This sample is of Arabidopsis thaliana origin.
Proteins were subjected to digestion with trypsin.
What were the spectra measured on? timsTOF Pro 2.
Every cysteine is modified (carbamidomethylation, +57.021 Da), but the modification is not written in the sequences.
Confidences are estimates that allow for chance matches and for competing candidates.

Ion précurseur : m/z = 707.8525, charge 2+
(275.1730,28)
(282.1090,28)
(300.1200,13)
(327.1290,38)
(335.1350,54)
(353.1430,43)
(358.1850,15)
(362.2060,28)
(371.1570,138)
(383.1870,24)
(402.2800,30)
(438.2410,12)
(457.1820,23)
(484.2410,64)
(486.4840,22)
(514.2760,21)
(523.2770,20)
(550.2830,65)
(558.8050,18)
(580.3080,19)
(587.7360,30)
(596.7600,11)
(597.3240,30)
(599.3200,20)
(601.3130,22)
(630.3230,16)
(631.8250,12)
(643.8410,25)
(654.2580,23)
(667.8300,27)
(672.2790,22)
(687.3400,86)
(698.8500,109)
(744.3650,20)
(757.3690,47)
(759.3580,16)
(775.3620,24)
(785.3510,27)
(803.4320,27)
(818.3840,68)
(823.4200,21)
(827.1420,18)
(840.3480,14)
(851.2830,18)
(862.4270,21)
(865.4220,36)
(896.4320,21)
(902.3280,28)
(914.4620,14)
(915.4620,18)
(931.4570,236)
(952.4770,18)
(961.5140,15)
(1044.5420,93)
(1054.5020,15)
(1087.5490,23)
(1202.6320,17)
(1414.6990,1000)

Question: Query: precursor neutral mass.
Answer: 1413.690 Da, from (m/z − 1.00728) × 2.

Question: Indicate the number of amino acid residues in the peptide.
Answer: Length: 13 residues.

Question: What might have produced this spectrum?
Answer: {"(+26.02)-EGSAILMHTSSQK": 0.90}

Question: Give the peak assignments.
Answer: 275.17 = y2, 282.11 = b3-H2O, 300.12 = b3, 353.14 = b4-H2O, 362.21 = y3, 371.16 = b4, 484.24 = b5, 550.28 = y5, 597.32 = b6, 630.32 = y12++, 687.34 = y6, 698.85 = parent-H2O++, 818.38 = y7, 865.42 = b8, 931.46 = y8, 1044.54 = y9, 1202.63 = y11, 1414.70 = parent

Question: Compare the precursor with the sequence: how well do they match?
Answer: We calculate m/z 707.8534, so the error is -1.2 ppm.

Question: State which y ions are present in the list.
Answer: y2, y3, y5, y6, y7, y8, y9, y11 and y12.